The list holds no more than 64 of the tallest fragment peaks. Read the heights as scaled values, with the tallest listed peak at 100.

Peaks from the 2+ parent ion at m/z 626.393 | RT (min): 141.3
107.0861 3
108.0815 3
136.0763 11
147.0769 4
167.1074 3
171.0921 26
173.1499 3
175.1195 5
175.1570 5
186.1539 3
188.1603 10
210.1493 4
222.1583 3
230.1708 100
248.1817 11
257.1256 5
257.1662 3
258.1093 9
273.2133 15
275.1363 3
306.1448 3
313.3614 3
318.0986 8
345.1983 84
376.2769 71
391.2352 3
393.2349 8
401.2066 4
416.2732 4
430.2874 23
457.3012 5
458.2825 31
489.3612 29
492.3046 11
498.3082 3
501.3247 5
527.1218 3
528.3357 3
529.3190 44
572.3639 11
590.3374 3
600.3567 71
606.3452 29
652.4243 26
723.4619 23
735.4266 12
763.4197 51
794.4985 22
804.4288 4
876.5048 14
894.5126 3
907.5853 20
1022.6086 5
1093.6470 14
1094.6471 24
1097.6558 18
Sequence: (+229.16)-DIAAYIK(+229.16) (near certain)
Formula: C53[13C]8H100N10[15N]2O15
Monoisotopic mass: 1250.7640 Da
Explained intensity: 70%
Bond coverage: 6 of 6
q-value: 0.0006
From protein: Dynein light chain 2, cytoplasmic (Dynll2, Q9D0M5)
Location: 37-43
Order not fixed by the main ion series: none
Identified fragments: 376.2769 is y1, 489.3612 is y2, 652.4243 is y3, 723.4619 is y4, 794.4985 is y5, 907.5853 is y6, 345.1983 is b1, 458.2825 is b2, 529.3190 is b3, 600.3567 is b4, 763.4197 is b5, 876.5048 is b6, 430.2874 is a2, 501.3247 is a3, 572.3639 is a4, 735.4266 is a5, 306.1448 is internal AAY, 136.0763 is imm. Y, 230.1708 is intact tag

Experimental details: Sample species: Mus musculus. The digestion used trypsin. The mass spectrometer used for acquisition was Q Exactive HF.